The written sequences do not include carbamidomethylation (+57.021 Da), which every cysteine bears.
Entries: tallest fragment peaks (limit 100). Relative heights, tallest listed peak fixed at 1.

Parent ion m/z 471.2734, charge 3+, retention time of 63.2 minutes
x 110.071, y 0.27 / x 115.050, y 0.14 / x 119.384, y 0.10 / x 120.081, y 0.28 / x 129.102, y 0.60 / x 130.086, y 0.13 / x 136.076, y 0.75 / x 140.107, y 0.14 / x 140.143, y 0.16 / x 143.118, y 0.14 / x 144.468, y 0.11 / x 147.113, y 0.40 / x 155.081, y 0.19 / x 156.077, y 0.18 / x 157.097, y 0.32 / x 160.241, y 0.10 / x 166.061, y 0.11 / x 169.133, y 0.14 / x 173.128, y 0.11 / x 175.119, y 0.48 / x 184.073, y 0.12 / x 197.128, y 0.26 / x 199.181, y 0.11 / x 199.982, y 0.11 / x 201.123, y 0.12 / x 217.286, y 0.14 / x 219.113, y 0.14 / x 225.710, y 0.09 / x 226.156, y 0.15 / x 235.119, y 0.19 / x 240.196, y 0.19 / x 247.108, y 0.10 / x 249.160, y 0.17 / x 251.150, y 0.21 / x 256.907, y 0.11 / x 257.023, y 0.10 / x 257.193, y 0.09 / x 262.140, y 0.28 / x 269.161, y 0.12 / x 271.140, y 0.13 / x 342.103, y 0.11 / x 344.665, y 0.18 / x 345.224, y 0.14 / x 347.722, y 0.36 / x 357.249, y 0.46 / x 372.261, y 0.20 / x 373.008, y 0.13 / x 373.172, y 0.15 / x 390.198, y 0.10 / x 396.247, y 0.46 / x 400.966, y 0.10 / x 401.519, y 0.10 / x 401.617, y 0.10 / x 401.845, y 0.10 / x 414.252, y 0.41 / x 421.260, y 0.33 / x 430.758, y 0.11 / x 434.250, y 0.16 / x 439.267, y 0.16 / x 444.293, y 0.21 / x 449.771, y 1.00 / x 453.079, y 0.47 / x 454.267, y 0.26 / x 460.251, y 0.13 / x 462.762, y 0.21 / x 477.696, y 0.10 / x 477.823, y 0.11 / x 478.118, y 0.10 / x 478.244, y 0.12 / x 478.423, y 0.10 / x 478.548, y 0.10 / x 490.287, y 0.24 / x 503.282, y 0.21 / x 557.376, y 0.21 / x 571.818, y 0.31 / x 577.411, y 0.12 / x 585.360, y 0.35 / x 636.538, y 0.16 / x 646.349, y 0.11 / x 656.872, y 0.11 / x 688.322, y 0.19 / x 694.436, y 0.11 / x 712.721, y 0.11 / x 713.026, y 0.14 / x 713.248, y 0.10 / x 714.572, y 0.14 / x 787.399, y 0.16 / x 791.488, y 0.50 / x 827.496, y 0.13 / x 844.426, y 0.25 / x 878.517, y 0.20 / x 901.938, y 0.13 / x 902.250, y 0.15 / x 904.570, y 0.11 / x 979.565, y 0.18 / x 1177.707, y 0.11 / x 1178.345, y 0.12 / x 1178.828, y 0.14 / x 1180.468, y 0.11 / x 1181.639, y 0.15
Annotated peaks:
y(1)	175.119
y(3)	345.224
y(4)	444.293
y(5)	557.376
y(6)	694.436
y(6)++	347.722
y(7)	791.488
y(7)++	396.247
y(8)	878.517
y(9)	979.565
y(9)++	490.287
y(10)++	571.818
y(12)++	656.872
b(2)	157.097
y(8)-H2O++	430.758
a(2)	129.102
imm. H	110.071
imm. Y	136.076
Suggested sequence: VGLYTSPHLVAVR
Certainty: almost certain
Elemental formula: C65H106N18O17; Theoretical neutral mass: 1410.7983 Da; Error: +0.0 ppm; Explained intensity: 28%; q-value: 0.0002; Taxon: Phaffia rhodozyma

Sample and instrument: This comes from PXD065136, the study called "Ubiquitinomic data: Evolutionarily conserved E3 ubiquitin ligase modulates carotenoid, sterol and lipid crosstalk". The sample was sourced from Phaffia rhodozyma. Recorded for this sample: strain: CBS 6938; material: cells; time: 12 h culture; extract: K-ε-GG ubiquitin remnant peptide enrichment. Digested with trypsin. MS instrument: Q Exactive HF-X | fragmentation: HCD.